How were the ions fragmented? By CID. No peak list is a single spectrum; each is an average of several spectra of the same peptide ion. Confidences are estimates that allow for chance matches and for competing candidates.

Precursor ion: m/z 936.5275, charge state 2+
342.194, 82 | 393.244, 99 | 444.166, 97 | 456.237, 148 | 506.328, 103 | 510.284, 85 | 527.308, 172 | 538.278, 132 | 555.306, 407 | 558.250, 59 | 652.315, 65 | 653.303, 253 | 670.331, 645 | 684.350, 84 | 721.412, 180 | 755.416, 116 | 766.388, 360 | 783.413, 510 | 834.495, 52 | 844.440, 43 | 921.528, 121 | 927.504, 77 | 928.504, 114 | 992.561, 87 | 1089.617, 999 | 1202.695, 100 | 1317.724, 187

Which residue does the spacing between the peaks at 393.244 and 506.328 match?
A gap of 113.084 fits leucine or isoleucine (L/I), residue mass 113.084.

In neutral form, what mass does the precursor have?
1871.040 Da, calculated as (m/z − 1.00728) × 2.

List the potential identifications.
ILDNVDLPASISQLFVK, probability 0.99

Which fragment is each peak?
mz,ion
393.244,y3
506.328,y4
721.412,y6
834.495,y7
921.528,y8
992.561,y9
1089.617,y10
1202.695,y11
1317.724,y12
342.194,b3
456.237,b4
555.306,b5
670.331,b6
783.413,b7
538.278,b5-NH3
652.315,b6-H2O
653.303,b6-NH3
766.388,b7-NH3
527.308,a5
755.416,a7
927.504,precursor-H2O(2+)
444.166,DNVD internal

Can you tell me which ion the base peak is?
You are looking at y10 at m/z 1089.617, which corresponds to the last 10 residues (PASISQLFVK), charge 1+.

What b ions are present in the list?
b3, b4, b5, b6 and b7.

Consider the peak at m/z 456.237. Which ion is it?
The peak at m/z 456.237 belongs to b4, i.e. the first 4 residues (ILDN), charge 1+.